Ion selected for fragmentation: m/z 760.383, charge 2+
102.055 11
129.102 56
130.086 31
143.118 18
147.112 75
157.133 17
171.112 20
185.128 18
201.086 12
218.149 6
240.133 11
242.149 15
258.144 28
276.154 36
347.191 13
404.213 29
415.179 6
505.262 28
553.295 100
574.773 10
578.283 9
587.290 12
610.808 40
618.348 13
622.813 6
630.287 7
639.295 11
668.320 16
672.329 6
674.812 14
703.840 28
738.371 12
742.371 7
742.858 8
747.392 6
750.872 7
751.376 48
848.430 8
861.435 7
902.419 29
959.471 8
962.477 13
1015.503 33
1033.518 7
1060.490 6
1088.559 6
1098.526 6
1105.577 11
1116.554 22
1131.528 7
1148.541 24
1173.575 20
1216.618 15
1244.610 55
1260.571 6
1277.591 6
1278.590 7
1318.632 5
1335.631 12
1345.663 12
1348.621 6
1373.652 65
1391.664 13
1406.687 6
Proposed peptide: IADDTRTEITGAEK
Est. probability: 99%
Modifications: none | Calculated mass: 1518.7526 Da | From protein: DNA topoisomerase 1 (topA, A0AB37MI84) | Residues the ladder does not order: T5-R6
Identified fragments:
102.055 11 immonium E
129.102 56 y1-H2O+
130.086 31 y1-NH3+
143.118 18 none
147.112 75 y1+
157.133 17 a2+
171.112 20 none
185.128 18 b2+
201.086 12 int AE
218.149 6 none
240.133 11 none
242.149 15 none
258.144 28 y2-H2O+
276.154 36 y2+
347.191 13 y3+
404.213 29 y4+
415.179 6 b4+
505.262 28 y5+
553.295 100 y10++
574.773 10 none
578.283 9 b11-H2O++
587.290 12 b11++
610.808 40 y11++
618.348 13 y6+
622.813 6 b12++
630.287 7 none
639.295 11 none
668.320 16 y12++
672.329 6 b6+
674.812 14 none
703.840 28 y13++
738.371 12 none
742.371 7 none
742.858 8 none
747.392 6 y7+
750.872 7 none
751.376 48 p-H2O++
848.430 8 y8+
861.435 7 none
902.419 29 b8+
959.471 8 none
962.477 13 none
1015.503 33 b9+
1033.518 7 none
1060.490 6 none
1088.559 6 y10-NH3+
1098.526 6 none
1105.577 11 y10+
1116.554 22 b10+
1131.528 7 none
1148.541 24 none
1173.575 20 b11+
1216.618 15 a12+
1244.610 55 b12+
1260.571 6 none
1277.591 6 none
1278.590 7 none
1318.632 5 none
1335.631 12 y12+
1345.663 12 a13+
1348.621 6 none
1373.652 65 b13+
1391.664 13 none
1406.687 6 y13+

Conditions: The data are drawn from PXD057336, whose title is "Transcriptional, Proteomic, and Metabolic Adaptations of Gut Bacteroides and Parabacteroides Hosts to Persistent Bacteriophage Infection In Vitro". Proteolytic enzyme: trypsin. Instrument: Orbitrap Exploris 480 (fragmentation by HCD).